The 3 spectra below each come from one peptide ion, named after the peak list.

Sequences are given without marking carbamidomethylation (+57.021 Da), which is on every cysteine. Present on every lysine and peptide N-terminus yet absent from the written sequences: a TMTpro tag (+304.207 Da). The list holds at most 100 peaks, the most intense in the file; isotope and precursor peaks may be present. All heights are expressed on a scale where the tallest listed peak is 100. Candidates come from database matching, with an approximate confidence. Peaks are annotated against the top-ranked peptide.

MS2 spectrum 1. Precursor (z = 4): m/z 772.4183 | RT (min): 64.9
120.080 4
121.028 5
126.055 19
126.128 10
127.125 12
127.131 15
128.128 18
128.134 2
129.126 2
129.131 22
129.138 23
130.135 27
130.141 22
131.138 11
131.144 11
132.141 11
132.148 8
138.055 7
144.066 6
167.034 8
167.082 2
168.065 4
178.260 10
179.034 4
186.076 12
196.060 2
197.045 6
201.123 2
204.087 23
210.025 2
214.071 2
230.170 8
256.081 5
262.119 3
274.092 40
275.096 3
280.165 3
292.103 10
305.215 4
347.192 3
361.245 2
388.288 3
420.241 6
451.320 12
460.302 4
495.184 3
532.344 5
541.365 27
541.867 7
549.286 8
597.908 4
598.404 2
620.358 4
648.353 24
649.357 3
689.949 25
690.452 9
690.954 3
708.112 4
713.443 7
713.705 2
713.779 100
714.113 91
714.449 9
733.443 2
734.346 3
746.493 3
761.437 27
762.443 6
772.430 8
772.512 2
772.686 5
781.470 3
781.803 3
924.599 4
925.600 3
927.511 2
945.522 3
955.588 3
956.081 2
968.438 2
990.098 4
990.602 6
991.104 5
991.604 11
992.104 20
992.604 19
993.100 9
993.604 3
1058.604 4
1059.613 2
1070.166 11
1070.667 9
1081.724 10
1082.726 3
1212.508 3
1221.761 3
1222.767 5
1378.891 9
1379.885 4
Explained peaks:
713.779 Y0+++
714.113 Y0+++ iso1
274.092 NeuAc-H2O oxonium
541.365 y4++
130.135 tag reporter
761.437 b4
689.949 y7++
648.353 b3
204.087 HexNAc oxonium
129.138 tag reporter
130.141 tag reporter
129.131 tag reporter
128.128 tag reporter
127.131 tag reporter
127.125 tag reporter
451.320 y1
186.076 HexNAc-H2O oxonium
131.144 tag reporter
132.141 tag reporter
1070.166 Y0++
131.138 tag reporter
126.128 tag reporter
1081.724 y4
292.103 NeuAc oxonium
1378.891 y7
714.449 Y0+++ iso2
1070.667 Y0++ iso1
690.452 y7++ iso1
132.148 tag reporter
549.286 b2
138.055 HexNAc fragment oxonium
541.867 y4++ iso1
762.443 b4 iso1
144.066 HexNAc fragment oxonium
420.241 b1
1379.885 y7 iso1
597.908 y5++
460.302 y7+++
168.065 HexNAc-2H2O oxonium
620.358 a3
1058.604 b7
305.215 tag ion
275.096 NeuAc-H2O oxonium iso1
781.470 Y1+++
746.493 y8++
1082.726 y4 iso1
781.803 Y1+++ iso1
945.522 b6
649.357 b3 iso1
690.954 y7++ iso2
733.443 a4
927.511 b6-H2O
201.123 internal SL
128.134 tag reporter
129.126 tag reporter
598.404 y5++ iso1
361.245 y4+++
1059.613 b7 iso1
Candidates:
#1 DEVIPSLPTKK and O-linked sugar of composition HexNAc1Hex1NeuAc2 (+947.323 Da), position not fixed by the fragments - 90%

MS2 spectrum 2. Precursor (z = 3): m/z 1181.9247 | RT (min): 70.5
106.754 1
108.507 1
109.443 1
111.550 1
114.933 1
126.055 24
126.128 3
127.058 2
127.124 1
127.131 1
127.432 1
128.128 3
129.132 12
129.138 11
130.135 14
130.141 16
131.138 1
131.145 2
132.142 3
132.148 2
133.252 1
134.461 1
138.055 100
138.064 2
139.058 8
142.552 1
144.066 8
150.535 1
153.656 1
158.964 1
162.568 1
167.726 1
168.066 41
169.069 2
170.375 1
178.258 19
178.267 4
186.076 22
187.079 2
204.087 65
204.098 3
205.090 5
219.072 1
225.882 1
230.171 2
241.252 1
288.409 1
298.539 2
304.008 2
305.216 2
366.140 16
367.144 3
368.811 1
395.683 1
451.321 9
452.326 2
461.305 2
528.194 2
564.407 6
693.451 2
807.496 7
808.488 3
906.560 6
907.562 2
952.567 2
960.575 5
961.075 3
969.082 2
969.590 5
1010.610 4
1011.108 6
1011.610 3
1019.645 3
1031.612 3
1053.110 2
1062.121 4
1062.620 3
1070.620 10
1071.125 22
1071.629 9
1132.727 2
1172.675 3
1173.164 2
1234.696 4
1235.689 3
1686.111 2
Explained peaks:
138.055 HexNAc fragment oxonium
204.087 HexNAc oxonium
168.066 HexNAc-2H2O oxonium
1071.125 Y1++ iso1
186.076 HexNAc-H2O oxonium
130.141 tag reporter
366.140 HexHexNAc oxonium
130.135 tag reporter
129.132 tag reporter
129.138 tag reporter
1070.620 Y1++
1071.629 Y1++ iso2
451.321 y1
144.066 HexNAc fragment oxonium
139.058 HexNAc fragment oxonium iso1
807.496 y4
906.560 y5
564.407 y2
969.590 Y0++ iso1
205.090 HexNAc oxonium iso1
367.144 HexHexNAc oxonium iso1
132.142 tag reporter
126.128 tag reporter
1031.612 b7
1019.645 y6
128.128 tag reporter
969.082 Y0++
528.194 Hex2HexNAc oxonium
907.562 y5 iso1
131.145 tag reporter
169.069 HexNAc-2H2O oxonium iso1
461.305 b2
452.326 y1 iso1
132.148 tag reporter
693.451 y3
305.216 tag ion
1132.727 y7
187.079 HexNAc-H2O oxonium iso1
127.124 tag reporter
131.138 tag reporter
127.131 tag reporter
Candidates:
#1 GVNETLLVNELK with an N-glycan of about 1607 Da, composition not settled - 90%

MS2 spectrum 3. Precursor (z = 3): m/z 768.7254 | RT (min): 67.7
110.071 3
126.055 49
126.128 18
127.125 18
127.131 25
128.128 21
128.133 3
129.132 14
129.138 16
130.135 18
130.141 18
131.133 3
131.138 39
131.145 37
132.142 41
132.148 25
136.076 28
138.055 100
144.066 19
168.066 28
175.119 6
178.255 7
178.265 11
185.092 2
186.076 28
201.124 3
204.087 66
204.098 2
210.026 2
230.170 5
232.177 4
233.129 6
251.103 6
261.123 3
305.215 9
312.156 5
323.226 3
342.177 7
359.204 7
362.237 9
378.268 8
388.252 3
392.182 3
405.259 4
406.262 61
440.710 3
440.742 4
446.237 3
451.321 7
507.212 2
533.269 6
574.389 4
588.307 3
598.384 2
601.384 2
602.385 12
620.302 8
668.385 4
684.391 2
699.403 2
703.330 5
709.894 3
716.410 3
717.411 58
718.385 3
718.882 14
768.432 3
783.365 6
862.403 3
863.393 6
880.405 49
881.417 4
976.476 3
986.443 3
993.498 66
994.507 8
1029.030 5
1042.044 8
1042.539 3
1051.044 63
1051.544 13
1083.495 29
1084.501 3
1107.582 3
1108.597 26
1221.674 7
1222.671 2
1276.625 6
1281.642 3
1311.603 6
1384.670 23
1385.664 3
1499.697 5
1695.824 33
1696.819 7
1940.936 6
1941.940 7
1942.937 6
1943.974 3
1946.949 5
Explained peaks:
138.055 HexNAc fragment oxonium
993.498 y9
204.087 HexNAc oxonium
1051.044 Y0++
406.262 b1
717.411 b4
880.405 y8
132.142 tag reporter
131.138 tag reporter
131.145 tag reporter
1695.824 y15
168.066 HexNAc-2H2O oxonium
136.076 immonium Y
186.076 HexNAc-H2O oxonium
1108.597 b7
132.148 tag reporter
127.131 tag reporter
1384.670 y12
128.128 tag reporter
144.066 HexNAc fragment oxonium
130.135 tag reporter
127.125 tag reporter
126.128 tag reporter
130.141 tag reporter
129.138 tag reporter
129.132 tag reporter
1051.544 Y0++ iso1
602.385 b3
305.215 tag ion
378.268 a1
620.302 y6
994.507 y9 iso1
1696.819 y15 iso1
359.204 y3
1221.674 b8
342.177 y3-NH3
533.269 y5
863.393 y8-NH3
251.103 internal YS
783.365 y7
233.129 internal PY-CO
175.119 y1
1499.697 y13
703.330 internal PVDYID
312.156 internal PVD
574.389 a3
446.237 y4
440.710 y8++
862.403 y8-H2O
392.182 y7++
1385.664 y12 iso1
131.133 tag reporter
128.133 tag reporter
976.476 y9-NH3
588.307 internal PVDYI
261.123 internal PY
699.403 b4-H2O
1222.671 b8 iso1
185.092 internal SP
507.212 internal DYID
Candidates:
#1 TPVDYIDLPYSSSPSR, carrying O-linked sugar of composition HexNAc1 (+203.079 Da) at an undetermined site - 90%

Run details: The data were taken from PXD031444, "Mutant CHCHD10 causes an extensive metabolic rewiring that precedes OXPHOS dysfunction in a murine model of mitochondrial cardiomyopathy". Sample organism: Mus musculus. Sample conditions: material: heart. Protease used: trypsin. The fragmentation method was HCD, and the measurements were made on Orbitrap Fusion Lumos.